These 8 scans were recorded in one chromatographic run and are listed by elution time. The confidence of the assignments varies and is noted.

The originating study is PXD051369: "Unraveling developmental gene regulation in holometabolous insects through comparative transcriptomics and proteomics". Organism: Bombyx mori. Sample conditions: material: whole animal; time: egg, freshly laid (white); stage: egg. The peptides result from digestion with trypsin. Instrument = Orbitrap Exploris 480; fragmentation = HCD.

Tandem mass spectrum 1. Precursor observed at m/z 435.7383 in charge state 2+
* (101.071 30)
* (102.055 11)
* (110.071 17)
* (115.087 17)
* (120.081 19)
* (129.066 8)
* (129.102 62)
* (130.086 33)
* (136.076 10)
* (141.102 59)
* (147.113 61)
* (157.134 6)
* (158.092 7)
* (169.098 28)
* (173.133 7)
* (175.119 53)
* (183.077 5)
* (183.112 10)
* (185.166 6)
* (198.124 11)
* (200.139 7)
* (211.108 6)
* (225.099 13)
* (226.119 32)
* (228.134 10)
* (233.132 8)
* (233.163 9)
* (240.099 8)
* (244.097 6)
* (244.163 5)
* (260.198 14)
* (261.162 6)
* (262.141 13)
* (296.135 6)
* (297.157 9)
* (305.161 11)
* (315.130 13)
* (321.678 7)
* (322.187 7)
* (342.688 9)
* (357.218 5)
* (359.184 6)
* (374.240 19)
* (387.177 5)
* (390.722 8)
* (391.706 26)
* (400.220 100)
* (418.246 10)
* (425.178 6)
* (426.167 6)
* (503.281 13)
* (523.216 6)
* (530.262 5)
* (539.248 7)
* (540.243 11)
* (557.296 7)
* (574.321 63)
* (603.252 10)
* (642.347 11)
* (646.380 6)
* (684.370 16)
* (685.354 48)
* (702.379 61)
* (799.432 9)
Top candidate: APQAENLK
Conf.: 0.99
Mods: none
Explained peaks: 101.071 is immonium Q, 102.055 is immonium E, 129.102 is y1-H2O, 130.086 is y1-NH3, 141.102 is a2, 147.113 is y1, 169.098 is b2, 198.124 is int(PQ-CO), 200.139 is int(NL-CO), 226.119 is int(PQ), 228.134 is int(NL), 260.198 is y2, 297.157 is b3, 315.130 is int(AEN), 342.688 is y6-H2O++, 357.218 is y3-NH3, 374.240 is y3, 391.706 is y7-NH3++, 400.220 is y7++, 503.281 is y4, 540.243 is int(PQAEN), 557.296 is y5-NH3, 574.321 is y5, 684.370 is y6-H2O, 685.354 is y6-NH3, 702.379 is y6, 799.432 is y7

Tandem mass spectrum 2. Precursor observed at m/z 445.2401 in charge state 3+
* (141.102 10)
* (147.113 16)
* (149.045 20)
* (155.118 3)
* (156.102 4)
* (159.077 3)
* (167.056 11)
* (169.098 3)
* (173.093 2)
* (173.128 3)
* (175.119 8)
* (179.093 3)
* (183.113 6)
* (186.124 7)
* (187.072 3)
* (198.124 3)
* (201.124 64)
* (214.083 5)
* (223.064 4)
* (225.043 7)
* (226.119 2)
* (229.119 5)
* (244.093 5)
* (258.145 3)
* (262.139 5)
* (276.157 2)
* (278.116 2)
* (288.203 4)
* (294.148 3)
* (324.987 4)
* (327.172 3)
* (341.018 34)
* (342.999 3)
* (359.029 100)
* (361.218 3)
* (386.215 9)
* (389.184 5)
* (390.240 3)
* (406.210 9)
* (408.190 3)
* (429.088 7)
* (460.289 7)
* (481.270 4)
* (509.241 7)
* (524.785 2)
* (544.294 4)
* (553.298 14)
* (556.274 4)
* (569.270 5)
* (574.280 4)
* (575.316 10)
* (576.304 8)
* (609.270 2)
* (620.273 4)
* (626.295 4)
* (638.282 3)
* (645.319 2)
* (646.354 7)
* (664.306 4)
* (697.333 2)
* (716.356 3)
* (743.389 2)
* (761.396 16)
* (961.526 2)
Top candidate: DLGSSIK[+57.0215]ADKDK
Conf.: 0.40
Explained peaks: 147.113 is y1, 201.124 is a2, 229.119 is b2, 258.145 is a3, 262.139 is y2, 390.240 is y3, 481.270 is y8++, 524.785 is y9++, 544.294 is y10-H2O++, 553.298 is y10++, 576.304 is y5, 961.526 is y8

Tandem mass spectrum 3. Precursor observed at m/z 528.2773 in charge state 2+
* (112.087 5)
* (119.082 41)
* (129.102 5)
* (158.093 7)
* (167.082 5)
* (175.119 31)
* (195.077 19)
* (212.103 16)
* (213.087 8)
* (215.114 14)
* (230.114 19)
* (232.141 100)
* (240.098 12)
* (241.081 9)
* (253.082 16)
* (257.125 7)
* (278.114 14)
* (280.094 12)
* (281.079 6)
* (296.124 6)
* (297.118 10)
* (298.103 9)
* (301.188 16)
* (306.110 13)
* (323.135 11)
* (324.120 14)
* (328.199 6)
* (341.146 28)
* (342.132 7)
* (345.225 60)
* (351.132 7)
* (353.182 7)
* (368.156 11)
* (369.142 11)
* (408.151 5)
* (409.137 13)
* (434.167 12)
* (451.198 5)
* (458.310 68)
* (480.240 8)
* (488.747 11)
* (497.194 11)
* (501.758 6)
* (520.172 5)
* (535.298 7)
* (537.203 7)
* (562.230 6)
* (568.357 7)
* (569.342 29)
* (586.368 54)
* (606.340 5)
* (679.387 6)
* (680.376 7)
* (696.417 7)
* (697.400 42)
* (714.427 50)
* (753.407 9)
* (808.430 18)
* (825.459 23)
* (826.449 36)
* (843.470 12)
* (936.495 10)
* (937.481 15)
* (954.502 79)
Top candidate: TQEQ[-17.0265]QLIGR
Conf.: 0.65
Explained peaks: 112.087 is immonium R-NH3, 158.093 is y1-NH3, 175.119 is y1, 212.103 is b2-H2O, 213.087 is b2-NH3, 215.114 is y2-NH3, 230.114 is b2, 232.141 is y2, 240.098 is int(Q[-17.0265]Q), 241.081 is int(EQ[-17.0265]), 328.199 is y3-NH3, 341.146 is b3-H2O, 342.132 is b3-NH3, 345.225 is y3, 351.132 is int(QEQ[-17.0265]-H2O), 353.182 is int(Q[-17.0265]QL), 369.142 is int(QEQ[-17.0265]), 458.310 is y4, 569.342 is y5-NH3, 586.368 is y5, 680.376 is y6-NH3, 697.400 is y6, 808.430 is y7-H2O, 826.449 is y7, 936.495 is y8-H2O, 937.481 is y8-NH3, 954.502 is y8

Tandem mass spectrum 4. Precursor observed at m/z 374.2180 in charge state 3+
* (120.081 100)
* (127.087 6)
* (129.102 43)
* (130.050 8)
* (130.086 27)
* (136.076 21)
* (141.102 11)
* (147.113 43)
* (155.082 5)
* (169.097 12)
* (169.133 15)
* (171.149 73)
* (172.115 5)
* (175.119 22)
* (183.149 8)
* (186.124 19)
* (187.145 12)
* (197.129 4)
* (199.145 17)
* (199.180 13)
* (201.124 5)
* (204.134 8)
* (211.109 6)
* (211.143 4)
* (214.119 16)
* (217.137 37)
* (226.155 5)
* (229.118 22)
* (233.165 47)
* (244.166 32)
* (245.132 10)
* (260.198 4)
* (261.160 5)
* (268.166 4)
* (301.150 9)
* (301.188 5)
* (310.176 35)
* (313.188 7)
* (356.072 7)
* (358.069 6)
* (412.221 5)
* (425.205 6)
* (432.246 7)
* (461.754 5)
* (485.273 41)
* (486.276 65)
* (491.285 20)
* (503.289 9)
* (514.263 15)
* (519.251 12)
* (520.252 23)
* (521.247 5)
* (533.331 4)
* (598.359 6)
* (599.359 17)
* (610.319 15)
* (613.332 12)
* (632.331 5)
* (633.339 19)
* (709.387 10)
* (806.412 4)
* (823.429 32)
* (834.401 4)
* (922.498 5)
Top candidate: VVVNVK[+57.0215]DYK
Conf.: 0.75
Explained peaks: 129.102 is y1-H2O, 130.086 is y1-NH3, 136.076 is immonium Y, 147.113 is y1, 171.149 is a2, 199.145 is b2, 310.176 is y2, 313.188 is int(VVN), 412.221 is y6++, 425.205 is y3, 461.754 is y7++, 514.263 is int(NVK[+57.0215]D), 610.319 is y4, 709.387 is y5, 806.412 is y6-NH3, 823.429 is y6, 922.498 is y7

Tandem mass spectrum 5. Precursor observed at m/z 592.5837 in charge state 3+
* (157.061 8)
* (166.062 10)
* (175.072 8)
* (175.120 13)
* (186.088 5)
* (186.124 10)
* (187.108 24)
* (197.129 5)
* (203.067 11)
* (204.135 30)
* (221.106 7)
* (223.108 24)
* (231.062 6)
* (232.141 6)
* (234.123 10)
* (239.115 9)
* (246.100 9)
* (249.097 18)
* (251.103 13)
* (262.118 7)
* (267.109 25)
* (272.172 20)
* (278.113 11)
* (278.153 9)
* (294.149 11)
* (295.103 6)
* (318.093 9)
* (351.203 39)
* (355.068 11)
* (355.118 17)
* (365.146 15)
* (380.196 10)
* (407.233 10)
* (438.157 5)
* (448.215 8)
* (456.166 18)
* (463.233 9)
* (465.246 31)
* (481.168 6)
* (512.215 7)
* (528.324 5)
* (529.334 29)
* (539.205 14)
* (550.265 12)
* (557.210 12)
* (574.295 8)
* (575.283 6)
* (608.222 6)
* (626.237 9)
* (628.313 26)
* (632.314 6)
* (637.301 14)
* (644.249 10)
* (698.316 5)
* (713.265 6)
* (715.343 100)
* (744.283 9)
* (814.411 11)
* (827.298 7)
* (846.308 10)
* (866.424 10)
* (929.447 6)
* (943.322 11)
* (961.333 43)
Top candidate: GC[+57.0215]HTTSSDDVSYNFGK isolated at M+1
Conf.: 0.99
Mods: carbamidomethylation on C2
Species: Bombyx mori
Explained peaks: 157.061 is int(SS-H2O), 175.072 is int(SS), 186.124 is y2-H2O, 187.108 is y2-NH3, 203.067 is int(SD), 204.135 is y2, 221.106 is int(HT-H2O), 223.108 is int(SY-CO), 231.062 is int(DD), 234.123 is int(NF-CO), 239.115 is int(HT), 251.103 is int(SY), 262.118 is int(NF), 278.113 is int(YN), 318.093 is int(SDD), 351.203 is y3, 355.118 is b3, 365.146 is int(SYN), 438.157 is b4-H2O, 448.215 is y4-NH3, 456.166 is b4, 465.246 is y4, 481.168 is b9++, 512.215 is int(SYNF), 539.205 is b5-H2O, 557.210 is b5, 626.237 is b6-H2O, 628.313 is y5, 644.249 is b6, 698.316 is y6-NH3, 713.265 is b7-H2O, 715.343 is y6, 814.411 is y7, 846.308 is b8, 929.447 is y8, 943.322 is b9-H2O, 961.333 is b9

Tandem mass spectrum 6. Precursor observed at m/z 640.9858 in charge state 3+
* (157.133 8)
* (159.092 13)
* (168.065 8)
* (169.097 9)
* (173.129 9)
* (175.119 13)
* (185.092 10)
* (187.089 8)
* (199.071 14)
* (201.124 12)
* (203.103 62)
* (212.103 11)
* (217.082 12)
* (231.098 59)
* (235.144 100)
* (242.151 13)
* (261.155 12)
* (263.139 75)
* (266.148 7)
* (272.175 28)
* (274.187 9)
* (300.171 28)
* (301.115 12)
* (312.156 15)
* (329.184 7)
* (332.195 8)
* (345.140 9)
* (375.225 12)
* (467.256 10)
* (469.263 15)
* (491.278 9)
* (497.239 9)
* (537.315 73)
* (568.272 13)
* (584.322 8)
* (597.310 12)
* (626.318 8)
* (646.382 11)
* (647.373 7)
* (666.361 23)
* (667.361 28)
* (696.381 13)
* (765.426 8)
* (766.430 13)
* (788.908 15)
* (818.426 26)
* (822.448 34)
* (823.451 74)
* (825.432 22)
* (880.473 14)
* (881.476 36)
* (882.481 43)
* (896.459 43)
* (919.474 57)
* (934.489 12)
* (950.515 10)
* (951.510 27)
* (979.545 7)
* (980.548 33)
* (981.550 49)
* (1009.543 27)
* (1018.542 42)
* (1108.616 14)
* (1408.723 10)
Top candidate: TENPAN[+0.9840]GQVIAEVQHANK
Conf.: 0.95
Mods: deamidation on N6
Species: Bombyx mori
Explained peaks: 203.103 is a2, 231.098 is b2, 261.155 is y2, 301.115 is int(N[+0.9840]GQ), 332.195 is y3, 345.140 is b3, 568.272 is int(PAN[+0.9840]GQV), 597.310 is y5, 696.381 is y6, 788.908 is y15++, 825.432 is y7, 896.459 is y8, 1009.543 is y9, 1108.616 is y10, 1408.723 is y13

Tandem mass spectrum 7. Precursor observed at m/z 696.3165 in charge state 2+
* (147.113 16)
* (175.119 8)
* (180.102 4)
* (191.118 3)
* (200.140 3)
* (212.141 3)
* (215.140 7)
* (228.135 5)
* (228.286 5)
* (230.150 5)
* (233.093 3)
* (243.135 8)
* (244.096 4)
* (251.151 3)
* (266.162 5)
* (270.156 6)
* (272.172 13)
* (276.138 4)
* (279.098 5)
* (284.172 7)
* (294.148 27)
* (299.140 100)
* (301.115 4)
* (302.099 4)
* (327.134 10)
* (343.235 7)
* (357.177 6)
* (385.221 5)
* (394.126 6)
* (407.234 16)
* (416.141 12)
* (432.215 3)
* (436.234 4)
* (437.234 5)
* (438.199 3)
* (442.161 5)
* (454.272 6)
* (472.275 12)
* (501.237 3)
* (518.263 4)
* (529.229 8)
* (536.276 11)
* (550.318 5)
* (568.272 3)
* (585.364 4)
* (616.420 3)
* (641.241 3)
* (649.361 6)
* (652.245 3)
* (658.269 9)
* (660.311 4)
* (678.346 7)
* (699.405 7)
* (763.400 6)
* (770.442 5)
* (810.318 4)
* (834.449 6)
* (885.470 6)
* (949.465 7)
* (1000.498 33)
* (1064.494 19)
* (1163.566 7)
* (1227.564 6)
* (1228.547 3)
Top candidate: YYDDANIEIM[+15.9949]K isolated at M+1
Conf.: 0.99
Mods: oxidation on M10
Explained peaks: 147.113 is y1, 200.140 is int(NI-CO), 215.140 is int(IE-CO), 228.135 is int(NI), 230.150 is y2-CH4SO, 243.135 is int(IE), 276.138 is y2-H2O, 279.098 is int(YD), 294.148 is y2, 299.140 is a2, 301.115 is int(DAN), 302.099 is int(DDA), 327.134 is b2, 343.235 is y3-CH4SO, 357.177 is int(NIE), 394.126 is int(YDD), 407.234 is y3, 416.141 is int(DDAN), 442.161 is b3, 472.275 is y4-CH4SO, 518.263 is y4-H2O, 536.276 is y4, 585.364 is y5-CH4SO, 649.361 is y5, 699.405 is y6-CH4SO, 763.400 is y6, 770.442 is y7-CH4SO, 834.449 is y7, 885.470 is y8-CH4SO, 949.465 is y8, 1000.498 is y9-CH4SO, 1064.494 is y9, 1163.566 is y10-CH4SO, 1227.564 is y10

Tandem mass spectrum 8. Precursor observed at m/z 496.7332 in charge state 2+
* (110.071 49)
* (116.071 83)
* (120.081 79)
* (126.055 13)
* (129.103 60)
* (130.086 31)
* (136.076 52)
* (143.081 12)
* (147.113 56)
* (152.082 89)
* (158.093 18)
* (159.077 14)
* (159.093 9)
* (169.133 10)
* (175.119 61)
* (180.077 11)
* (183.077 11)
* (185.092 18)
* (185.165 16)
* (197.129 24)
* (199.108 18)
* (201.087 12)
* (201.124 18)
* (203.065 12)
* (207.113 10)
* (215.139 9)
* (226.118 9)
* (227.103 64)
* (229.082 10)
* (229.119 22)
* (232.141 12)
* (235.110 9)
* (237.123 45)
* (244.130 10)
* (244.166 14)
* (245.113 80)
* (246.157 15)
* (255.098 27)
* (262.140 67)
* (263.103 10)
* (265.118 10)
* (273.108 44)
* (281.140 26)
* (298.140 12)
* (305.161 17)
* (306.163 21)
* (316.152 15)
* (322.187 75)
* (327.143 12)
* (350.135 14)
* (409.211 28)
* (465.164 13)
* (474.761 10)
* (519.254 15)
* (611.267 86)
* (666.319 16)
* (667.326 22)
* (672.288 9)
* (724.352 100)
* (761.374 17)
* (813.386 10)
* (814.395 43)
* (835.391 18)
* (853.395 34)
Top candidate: none found